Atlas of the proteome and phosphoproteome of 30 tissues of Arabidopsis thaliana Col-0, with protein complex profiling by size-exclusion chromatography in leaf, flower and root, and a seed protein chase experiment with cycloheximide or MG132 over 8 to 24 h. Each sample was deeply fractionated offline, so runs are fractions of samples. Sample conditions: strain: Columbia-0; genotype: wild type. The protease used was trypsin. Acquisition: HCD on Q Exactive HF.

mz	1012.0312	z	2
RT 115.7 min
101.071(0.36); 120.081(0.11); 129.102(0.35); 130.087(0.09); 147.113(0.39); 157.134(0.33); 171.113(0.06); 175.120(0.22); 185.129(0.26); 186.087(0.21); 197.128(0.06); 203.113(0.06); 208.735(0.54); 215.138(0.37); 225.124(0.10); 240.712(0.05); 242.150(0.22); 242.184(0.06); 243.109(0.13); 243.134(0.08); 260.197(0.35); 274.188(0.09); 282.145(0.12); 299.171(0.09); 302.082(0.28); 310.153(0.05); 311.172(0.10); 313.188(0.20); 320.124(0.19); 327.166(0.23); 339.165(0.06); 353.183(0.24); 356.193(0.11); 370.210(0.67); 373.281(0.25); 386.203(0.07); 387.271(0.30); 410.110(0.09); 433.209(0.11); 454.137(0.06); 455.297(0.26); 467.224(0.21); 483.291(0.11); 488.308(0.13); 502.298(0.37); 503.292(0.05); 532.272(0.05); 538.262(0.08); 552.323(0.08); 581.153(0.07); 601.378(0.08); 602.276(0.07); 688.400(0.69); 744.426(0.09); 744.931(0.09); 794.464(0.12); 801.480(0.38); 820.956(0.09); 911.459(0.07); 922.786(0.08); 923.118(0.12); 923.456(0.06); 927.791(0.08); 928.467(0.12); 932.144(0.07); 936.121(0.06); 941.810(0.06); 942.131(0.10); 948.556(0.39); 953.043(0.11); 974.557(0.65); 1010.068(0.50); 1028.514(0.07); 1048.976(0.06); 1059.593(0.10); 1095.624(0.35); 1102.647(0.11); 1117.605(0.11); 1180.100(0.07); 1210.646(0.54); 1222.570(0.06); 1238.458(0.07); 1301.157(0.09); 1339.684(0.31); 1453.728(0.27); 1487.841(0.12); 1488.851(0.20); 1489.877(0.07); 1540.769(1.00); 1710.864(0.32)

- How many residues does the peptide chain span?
  Residue count: 18.

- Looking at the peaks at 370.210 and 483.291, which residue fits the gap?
  Here the gap is 113.081, a match for leucine or isoleucine (L/I) with its residue mass of 113.084.

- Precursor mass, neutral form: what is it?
  Evaluating 2 × (m/z − 1.00728) gives 2022.048 Da.

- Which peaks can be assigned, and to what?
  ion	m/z
y(1) +R	175.120
y(2) +V	274.188
y(3) +L	387.271
y(4) +D	502.298
y(5) +V	601.378
y(6) +S	688.400
y(7) +L	801.480
y(8) +F	948.556
y(9) +F	1095.624
y(10) +D	1210.646
y(11) +E	1339.684
y(12) +N	1453.728
y(13) +S	1540.769
y(15) +GL	1710.864
b(2) +AL	185.129
b(3) +Q	313.188
b(4) +G	370.210
b(5) +L	483.291
b(11)	1222.570
y(16)-NH3++	911.459
b(4)-NH3	353.183
b(6)-H2O	552.323
a(2)	157.134
a(5)	455.297
int(GL)	171.113
int(QG)	186.087
int(LQ)	242.150
int(LQG)	299.171
int(QGLS)	386.203
imm. Q	101.071
imm. F	120.081

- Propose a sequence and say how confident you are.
  ALQGLSNEDFFLSVDLVR
ID confidence: 0.99

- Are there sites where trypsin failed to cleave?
  Missed cleavages: none.

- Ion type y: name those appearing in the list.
  y1, y2, y3, y4, y5, y6, y7, y8, y9, y10, y11, y12, y13 and y15.